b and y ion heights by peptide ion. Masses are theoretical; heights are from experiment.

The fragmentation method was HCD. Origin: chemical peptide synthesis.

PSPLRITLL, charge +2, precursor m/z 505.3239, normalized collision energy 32
912.588|39 <y8+>;
878.546|5 <b8+>;
825.556|100 <y7+>;
765.462|5 <b7+>;
728.503|5 <y6+>;
664.414|1 <b6+>;
615.419|5 <y5+>;
456.797|1 <y8++>;
439.777|2 <b8++>;
413.281|21 <y7++>;
383.235|6 <b7++>;
332.711|1 <b6++>;
245.186|6 <y2+>;
185.092|27 <b2+>;
132.102|13 <y1+>

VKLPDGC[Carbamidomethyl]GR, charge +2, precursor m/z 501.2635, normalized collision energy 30
902.451|2 <y8+>;
774.356|41 <y7+>;
661.272|100 <y6+>;
564.219|5 <y5+>;
451.729|6 <y8++>;
449.193|19 <y4+>;
387.682|7 <y7++>;
341.255|21 <b3+>;
331.140|12 <y6++>;
228.171|23 <b2+>;
175.119|3 <y1+>

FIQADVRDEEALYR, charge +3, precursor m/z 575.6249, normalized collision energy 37
895.416|8 <y7+>;
789.400|9 <y13++>;
780.389|7 <y6+>;
732.857|50 <y12++>;
668.828|13 <y11++>;
651.346|6 <y5+>;
633.310|8 <y10++>;
575.796|100 <y9++>;
526.262|4 <y8++>;
522.303|11 <y4+>;
451.266|4 <y3+>;
389.218|2 <b3+>;
338.182|4 <y2+>;
261.160|5 <b2+>;
175.119|17 <y1+>

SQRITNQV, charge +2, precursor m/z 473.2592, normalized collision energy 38
828.432|17 <b7+>;
730.421|11 <y6+>;
700.374|97 <b6+>;
586.331|56 <b5+>;
485.283|43 <b4+>;
414.720|3 <b7++>;
372.199|100 <b3+>;
360.188|2 <y3+>;
350.690|11 <b6++>;
293.669|6 <b5++>;
246.145|6 <y2+>;
243.145|2 <b4++>;
216.098|37 <b2+>;
118.086|26 <y1+>

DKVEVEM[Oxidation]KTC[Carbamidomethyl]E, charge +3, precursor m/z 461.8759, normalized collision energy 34
813.312|13 <y6+>;
700.351|6 <b6+>;
684.269|39 <y5+>;
634.797|3 <y10++>;
618.784|4 <b10++>;
571.309|44 <b5+>;
538.768|7 <b9++>;
537.234|37 <y4+>;
472.240|100 <b4+>;
409.139|9 <y3+>;
343.198|33 <b3+>;
342.638|3 <y5++>;
308.091|23 <y2+>;
244.129|38 <b2+>;
236.624|6 <b4++>;
148.060|86 <y1+>

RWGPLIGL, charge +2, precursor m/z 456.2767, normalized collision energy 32
780.452|29 <b7+>;
723.430|46 <b6+>;
610.346|100 <b5+>;
497.262|3 <b4+>;
400.209|16 <b3+>;
343.188|2 <b2+>;
302.207|4 <y3+>;
249.135|1 <b4++>;
189.123|59 <y2+>;
132.102|40 <y1+>